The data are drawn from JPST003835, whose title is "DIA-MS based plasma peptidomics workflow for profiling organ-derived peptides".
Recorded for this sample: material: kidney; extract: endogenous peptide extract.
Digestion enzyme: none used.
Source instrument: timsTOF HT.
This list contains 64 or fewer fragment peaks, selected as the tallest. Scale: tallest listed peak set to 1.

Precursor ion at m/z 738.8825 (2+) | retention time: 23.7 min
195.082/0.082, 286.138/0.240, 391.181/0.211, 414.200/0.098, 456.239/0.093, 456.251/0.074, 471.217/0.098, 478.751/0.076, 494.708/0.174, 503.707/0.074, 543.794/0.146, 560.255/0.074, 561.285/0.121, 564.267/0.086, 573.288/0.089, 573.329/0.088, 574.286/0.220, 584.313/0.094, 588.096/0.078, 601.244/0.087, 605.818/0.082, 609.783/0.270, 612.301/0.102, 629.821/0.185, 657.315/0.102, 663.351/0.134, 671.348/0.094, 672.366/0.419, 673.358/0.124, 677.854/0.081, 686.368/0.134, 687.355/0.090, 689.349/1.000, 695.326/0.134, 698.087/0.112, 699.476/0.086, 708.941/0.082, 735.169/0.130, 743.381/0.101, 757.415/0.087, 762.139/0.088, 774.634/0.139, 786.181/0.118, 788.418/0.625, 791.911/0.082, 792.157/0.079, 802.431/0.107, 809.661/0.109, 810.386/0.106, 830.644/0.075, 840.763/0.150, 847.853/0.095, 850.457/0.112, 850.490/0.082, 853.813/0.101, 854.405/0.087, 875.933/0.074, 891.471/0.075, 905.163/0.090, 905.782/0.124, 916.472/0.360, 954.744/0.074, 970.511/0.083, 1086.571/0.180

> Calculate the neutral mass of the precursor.
1475.750 Da; that is (m/z − 1.00728) times 2.

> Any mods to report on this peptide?
No, none to report.

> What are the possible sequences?
TNKETTIQGLDGLS - 0.99

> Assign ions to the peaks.
689.349 (y7), 788.418 (b7), 916.472 (b8), 286.138 (int(GLD)), 574.286 (b5), 391.181 (y4), 629.821 (b12++), 1086.571 (b10), 543.794 (b10++), 686.368 (b13++), 561.285 (y6), 802.431 (y8), 657.315 (b6-H2O), 414.200 (int(QGLD)), 671.348 (y7-H2O), 677.854 (b13-NH3++)